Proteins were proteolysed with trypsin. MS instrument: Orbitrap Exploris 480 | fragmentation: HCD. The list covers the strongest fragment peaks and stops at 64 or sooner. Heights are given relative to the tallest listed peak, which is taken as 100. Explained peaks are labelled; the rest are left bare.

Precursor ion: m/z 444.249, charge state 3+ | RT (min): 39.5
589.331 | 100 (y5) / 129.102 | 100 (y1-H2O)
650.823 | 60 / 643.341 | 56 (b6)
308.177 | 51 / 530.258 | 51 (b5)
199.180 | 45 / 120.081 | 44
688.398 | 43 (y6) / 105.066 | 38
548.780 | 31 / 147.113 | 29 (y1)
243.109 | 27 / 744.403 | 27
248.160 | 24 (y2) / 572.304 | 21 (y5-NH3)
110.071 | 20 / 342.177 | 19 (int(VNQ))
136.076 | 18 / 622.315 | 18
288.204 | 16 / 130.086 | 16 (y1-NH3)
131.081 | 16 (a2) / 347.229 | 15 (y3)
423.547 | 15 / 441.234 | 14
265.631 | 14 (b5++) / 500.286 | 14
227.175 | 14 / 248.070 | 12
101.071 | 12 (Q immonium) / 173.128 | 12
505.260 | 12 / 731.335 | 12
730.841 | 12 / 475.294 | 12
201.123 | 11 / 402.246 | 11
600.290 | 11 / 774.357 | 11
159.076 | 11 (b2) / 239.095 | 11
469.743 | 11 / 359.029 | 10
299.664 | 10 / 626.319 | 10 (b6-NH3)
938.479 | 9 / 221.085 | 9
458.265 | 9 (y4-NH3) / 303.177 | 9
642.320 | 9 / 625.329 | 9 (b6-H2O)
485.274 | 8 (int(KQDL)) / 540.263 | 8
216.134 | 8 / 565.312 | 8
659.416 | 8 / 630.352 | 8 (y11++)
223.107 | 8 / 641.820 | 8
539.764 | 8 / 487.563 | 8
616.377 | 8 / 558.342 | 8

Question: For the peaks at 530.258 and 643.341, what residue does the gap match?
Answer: Gap of 113.083 observed, consistent with residue mass 113.084 for leucine or isoleucine (L/I).

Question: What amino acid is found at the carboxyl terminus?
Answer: That is lysine (K).

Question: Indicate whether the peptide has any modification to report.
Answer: No, none.

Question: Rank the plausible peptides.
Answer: ASKQDLVNQVTK
Estimated probability: 0.99

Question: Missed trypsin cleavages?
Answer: 1, on the C-terminal side of K3.